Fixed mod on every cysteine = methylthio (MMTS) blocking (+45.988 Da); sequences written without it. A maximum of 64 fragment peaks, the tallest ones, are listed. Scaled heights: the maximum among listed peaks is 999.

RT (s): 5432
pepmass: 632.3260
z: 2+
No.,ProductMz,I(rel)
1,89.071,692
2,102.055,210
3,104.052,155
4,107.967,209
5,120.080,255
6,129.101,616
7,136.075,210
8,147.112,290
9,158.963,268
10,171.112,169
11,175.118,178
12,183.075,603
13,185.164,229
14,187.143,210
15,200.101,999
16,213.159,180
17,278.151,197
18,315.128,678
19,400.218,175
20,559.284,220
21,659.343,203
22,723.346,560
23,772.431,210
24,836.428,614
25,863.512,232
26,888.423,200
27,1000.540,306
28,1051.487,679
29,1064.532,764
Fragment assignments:
mz,ion
104.052,imm. M
129.101,y1-H2O
147.112,y1
171.112,GI internal
183.075,b2-NH3
200.101,b2
278.151,y2
315.128,b3
559.284,y5-NH3
723.346,y6
772.431,y7-CH4SO
836.428,y7
1000.540,y9-CH4SO
1064.532,y9
Putative IDs: {"AQDLIM(+15.99)QGIMK": "near certain, 98%"}
Mods: oxidation on M6 | Monoisotopic mass: 1262.6363 Da | Explained intensity: 61% | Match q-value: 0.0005 | Species: Saccharomyces cerevisiae | Precursor neutral mass: 1262.637 Da

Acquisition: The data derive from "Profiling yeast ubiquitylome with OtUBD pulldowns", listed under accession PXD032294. Sampled organism(s): Saccharomyces cerevisiae. Conditions of this sample: material: whole cell lysate, affinity pulldown eluate; medium: YPD; time: mid-exponential phase. Proteolytic enzyme: trypsin. Acquisition was done on Q Exactive.